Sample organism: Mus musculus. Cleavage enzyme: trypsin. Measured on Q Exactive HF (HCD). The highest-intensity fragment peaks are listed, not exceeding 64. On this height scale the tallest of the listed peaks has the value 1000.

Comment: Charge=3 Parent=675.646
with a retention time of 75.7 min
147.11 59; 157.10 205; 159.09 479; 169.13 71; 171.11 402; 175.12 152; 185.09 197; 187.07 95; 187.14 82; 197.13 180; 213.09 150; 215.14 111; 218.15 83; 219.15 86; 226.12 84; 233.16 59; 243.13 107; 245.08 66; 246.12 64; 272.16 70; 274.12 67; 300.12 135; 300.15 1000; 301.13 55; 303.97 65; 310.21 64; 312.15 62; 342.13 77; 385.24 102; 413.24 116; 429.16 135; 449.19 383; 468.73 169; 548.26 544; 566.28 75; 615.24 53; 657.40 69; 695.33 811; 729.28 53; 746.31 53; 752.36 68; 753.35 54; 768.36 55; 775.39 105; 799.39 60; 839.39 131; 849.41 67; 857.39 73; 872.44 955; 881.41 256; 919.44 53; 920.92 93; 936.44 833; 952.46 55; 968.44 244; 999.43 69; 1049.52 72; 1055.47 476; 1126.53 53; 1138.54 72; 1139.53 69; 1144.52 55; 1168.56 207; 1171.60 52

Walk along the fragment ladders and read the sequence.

The precursor at m/z 675.646, charge 3+, has a neutral mass of 2023.916 Da.

y series from the C-terminal end, starting value H2O + H+ (19.018):
y1 175.12: +156.10 = R
y3 449.19: +274.07 = tentatively C(+57.02) + N, order unknown
y4 548.26: +99.07 = V
y5 695.33: +147.07 = F
y6 881.41: +186.08 = W
y7 968.44: +87.03 = S
y8 1055.47: +87.03 = S
y9 1168.56: +113.09 = L/I
Interval from the last y ion to the full peptide (MH+): 856.36 = an unassigned stretch

We read the b series from the N-terminus, starting from a proton (1.007):
b2 185.09: +184.08 = tentatively P + S, order unknown
b3 300.12: +115.03 = D
b4 429.16: +129.04 = E
b5 615.24: +186.08 = W
b6 729.28: +114.04 = N
b 1144.52: +415.24 = an unassigned stretch

Between the cleavages of b 729.28 and y 1168.56, by the precursor mass: 128.09 = K

What the steps support is <gap 184.08>DEWNKLSSWFV<gap 274.07>R; they leave the rest open. I and L are not distinguished.

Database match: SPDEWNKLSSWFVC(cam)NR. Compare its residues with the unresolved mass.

SP accounts for the 184.08 gap (calc. 184.085).
C(cam)N accounts for the 274.07 gap (calc. 274.074).
Its calculated mass is 2023.921 Da, and the precursor gives 2023.916.

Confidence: almost certain, 99%
Annotated peaks: 157.10 -> a2; 159.09 -> immonium W; 175.12 -> y1; 185.09 -> b2; 213.09 -> int PD; 245.08 -> int DE; 246.12 -> int SW-CO; 274.12 -> int SW; 300.12 -> b3; 342.13 -> int PDE; 429.16 -> b4; 449.19 -> y3; 548.26 -> y4; 615.24 -> b5; 695.33 -> y5; 729.28 -> b6; 881.41 -> y6; 920.92 -> y14++; 952.46 -> b8-H2O; 968.44 -> y7; 1055.47 -> y8; 1144.52 -> b10; 1168.56 -> y9
Likely also present: LGELPSWIM(ox)MR, 2+, precursor 674.84. Ions: 171.11 -> b2; 300.15 -> b3; 413.24 -> b4; 566.28 -> y4; 752.36 -> y5; 839.39 -> y6; 936.44 -> y7; 1049.52 -> y8